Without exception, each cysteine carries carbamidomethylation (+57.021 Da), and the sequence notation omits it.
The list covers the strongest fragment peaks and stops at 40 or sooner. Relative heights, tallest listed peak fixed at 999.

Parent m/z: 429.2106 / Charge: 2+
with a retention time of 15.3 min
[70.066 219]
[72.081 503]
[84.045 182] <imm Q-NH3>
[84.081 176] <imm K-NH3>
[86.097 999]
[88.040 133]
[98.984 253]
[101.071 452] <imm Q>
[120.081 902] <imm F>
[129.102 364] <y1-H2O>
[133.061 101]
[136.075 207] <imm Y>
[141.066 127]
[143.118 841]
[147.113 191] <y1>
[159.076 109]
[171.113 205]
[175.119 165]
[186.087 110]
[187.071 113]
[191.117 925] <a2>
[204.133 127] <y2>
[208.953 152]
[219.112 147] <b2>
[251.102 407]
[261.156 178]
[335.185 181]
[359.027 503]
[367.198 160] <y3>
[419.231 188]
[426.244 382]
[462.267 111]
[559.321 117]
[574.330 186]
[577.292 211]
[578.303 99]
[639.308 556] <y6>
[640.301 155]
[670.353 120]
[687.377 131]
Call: AFGSQYGK
Confidence: very strong
PTMs: none; Elemental formula: C39H56N10O12; Theoretical neutral mass: 856.4079 Da; Precursor error: -1.5 ppm; Intensity explained: 39%; Bond coverage: 4 of 7; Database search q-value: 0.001; Observed mass: 856.407 Da; Order not fixed by the main ion series: A1-F2, G3-Q5

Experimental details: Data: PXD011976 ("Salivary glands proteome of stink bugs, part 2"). The sample was prepared from Nezara viridula. Recorded for this sample: material: salivary glands; sex and stage: mature female; extract: soluble protein extract, trypsin digest. The proteins underwent trypsin digestion. The peptides were measured on Q Exactive Plus.